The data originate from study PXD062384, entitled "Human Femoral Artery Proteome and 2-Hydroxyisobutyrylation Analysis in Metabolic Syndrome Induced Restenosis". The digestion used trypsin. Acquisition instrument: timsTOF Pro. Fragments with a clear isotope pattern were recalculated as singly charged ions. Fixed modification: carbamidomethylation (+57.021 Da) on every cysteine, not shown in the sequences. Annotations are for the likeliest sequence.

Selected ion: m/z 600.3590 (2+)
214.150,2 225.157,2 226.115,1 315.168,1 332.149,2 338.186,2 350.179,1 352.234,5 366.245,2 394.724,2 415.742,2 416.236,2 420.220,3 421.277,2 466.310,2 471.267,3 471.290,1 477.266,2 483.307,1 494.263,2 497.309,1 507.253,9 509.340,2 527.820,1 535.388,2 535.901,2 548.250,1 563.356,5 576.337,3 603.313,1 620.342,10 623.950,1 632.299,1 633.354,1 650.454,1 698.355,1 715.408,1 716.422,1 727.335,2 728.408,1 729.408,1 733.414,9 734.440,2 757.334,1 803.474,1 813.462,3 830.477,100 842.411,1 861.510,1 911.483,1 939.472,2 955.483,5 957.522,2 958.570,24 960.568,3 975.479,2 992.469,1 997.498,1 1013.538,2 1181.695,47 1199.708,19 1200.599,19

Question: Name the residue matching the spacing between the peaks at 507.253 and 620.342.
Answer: The two peaks differ by 113.089; this matches leucine or isoleucine (L/I), residue mass 113.084.

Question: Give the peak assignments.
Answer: 420.220 y4 | 507.253 y5 | 620.342 y6 | 733.414 y7 | 830.477 y8 | 415.742 y8^2 | 958.570 y9 | 603.313 y6-NH3 | 715.408 y7-H2O | 527.820 y10-NH3^2 | 352.234 b3-H2O | 563.356 b5-NH3 | 1199.708 p

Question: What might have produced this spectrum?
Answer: QIKPLLSASSR
Confidence: 99%
Not ruled out: -

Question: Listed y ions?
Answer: y4, y5, y6, y7, y8 and y9.

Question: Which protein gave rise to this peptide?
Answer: E3 ubiquitin-protein ligase HUWE1 (HUWE1, Q7Z6Z7), residues 1048 to 1058.

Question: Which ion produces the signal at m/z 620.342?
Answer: The identity of the m/z 620.342 peak is y6: the last 6 residues (LSASSR), charge 1+.

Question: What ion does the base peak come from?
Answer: mz=830.477; ion=y8; description=the last 8 residues (PLLSASSR), charge 1+